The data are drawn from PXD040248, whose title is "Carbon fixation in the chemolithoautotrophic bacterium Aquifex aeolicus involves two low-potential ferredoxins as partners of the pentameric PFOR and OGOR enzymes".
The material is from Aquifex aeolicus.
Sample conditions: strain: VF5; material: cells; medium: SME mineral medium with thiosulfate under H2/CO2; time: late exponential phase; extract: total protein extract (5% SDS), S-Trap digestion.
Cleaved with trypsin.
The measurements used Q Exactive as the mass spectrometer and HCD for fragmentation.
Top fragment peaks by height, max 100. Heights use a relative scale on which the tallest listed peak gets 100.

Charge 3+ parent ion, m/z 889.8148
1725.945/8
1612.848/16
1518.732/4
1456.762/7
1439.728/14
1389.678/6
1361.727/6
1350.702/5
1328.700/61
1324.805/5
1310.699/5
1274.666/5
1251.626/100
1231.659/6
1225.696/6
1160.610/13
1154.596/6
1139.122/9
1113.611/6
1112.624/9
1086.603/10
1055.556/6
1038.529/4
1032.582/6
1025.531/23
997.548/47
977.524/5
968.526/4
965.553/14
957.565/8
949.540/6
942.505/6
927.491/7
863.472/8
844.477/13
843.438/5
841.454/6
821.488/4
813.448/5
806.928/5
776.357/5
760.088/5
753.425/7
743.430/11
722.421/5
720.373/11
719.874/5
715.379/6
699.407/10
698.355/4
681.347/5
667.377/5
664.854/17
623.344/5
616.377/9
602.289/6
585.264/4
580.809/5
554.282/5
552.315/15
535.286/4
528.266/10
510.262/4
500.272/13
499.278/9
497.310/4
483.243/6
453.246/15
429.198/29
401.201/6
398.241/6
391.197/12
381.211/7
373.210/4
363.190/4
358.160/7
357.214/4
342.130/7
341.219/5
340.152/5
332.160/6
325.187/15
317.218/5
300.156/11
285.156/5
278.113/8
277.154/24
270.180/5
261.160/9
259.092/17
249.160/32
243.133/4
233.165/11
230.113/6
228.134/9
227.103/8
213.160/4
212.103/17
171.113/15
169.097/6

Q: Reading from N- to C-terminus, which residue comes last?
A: Lysine (K)

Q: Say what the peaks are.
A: 317.218 is y3; 753.425 is y7; 997.548 is y9; 499.278 is y9 2+; 1160.610 is y10; 580.809 is y10 2+; 1231.659 is y11; 1328.700 is y12; 664.854 is y12 2+; 1456.762 is y13; 1612.848 is y15; 806.928 is y15 2+; 1725.945 is y16; 863.472 is y16 2+; 1139.122 is y21 2+; 277.154 is b2; 391.197 is b3; 602.289 is b5; 715.379 is b6; 843.438 is b7; 942.505 is b8; 1310.699 is y12-H2O; 1439.728 is y13-NH3; 719.874 is y13-H2O 2+; 720.373 is y13-NH3 2+; 968.526 is y18-NH3 2+; 585.264 is b5-NH3; 698.355 is b6-NH3; 249.160 is a2; 270.180 is internal VIG; 285.156 is internal GVQ; 300.156 is internal GIE; 325.187 is internal PNI; 332.160 is internal PAY; 341.219 is internal IQV; 398.241 is internal QVIG; 453.246 is internal PNIQ; 552.315 is internal PNIQV

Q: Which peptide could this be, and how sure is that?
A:
- IYNPNIQVIGVQPAYPFHGIEGLK, 0.99

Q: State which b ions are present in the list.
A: b2, b3, b5, b6, b7 and b8.

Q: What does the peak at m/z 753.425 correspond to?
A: The peak at m/z 753.425 is the ion y7, which here means the last 7 residues (HGIEGLK), charge 1+.

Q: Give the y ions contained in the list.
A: y3, y7, y9, y10, y11, y12, y13, y15, y16 and y21.